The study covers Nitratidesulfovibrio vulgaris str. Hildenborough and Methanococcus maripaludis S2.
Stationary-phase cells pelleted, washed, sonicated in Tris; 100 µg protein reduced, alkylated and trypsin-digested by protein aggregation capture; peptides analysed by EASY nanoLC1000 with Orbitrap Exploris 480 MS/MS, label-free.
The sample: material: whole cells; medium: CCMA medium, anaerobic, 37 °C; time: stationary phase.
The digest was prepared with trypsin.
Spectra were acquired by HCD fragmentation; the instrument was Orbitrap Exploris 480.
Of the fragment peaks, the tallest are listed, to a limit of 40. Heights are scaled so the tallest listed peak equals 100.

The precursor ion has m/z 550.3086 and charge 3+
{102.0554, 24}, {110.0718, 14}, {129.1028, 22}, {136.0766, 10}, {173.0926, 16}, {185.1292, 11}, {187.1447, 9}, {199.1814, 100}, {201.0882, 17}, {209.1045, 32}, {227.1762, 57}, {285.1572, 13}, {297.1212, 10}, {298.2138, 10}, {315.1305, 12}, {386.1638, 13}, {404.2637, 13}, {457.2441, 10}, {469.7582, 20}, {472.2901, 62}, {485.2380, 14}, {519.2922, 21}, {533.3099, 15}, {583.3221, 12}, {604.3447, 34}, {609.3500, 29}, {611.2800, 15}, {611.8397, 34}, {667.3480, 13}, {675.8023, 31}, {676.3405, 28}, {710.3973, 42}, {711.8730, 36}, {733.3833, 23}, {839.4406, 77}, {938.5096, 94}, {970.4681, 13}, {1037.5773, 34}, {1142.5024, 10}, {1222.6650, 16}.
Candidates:
  ILAEGGAVVETHPLSR [near certain]
Chemical formula: C72H121N21O23
Precursor mass error: +5.8 ppm
Share of listed intensity explained: 69%
Cleavages seen: 10 of 15
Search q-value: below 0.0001
Measured neutral mass: 1647.904 Da
What each peak is: imm(E) 102.0554, imm(H) 110.0718, int. AE-CO 173.0926, int. LA 185.1292, a2+ 199.1814, int. AE 201.0882, b2+ 227.1762, int. GGAV 285.1572, b3+ 298.2138, int. AEGG 315.1305, y8++ 469.7582, y4+ 472.2901, y9++ 519.2922, y11++ 583.3221, y5+ 609.3500, y13-H2O++ 667.3480, y6+ 710.3973, y14++ 711.8730, y7+ 839.4406, y8+ 938.5096, y9+ 1037.5773, y12+ 1222.6650
Probable second peptide in the scan: AHAETPDRDLDELEAETRK/4 at m/z 549.77, with b2+ 209.1045, y3+ 404.2637, y4+ 533.3099, y5+ 604.3447, y6+ 733.3833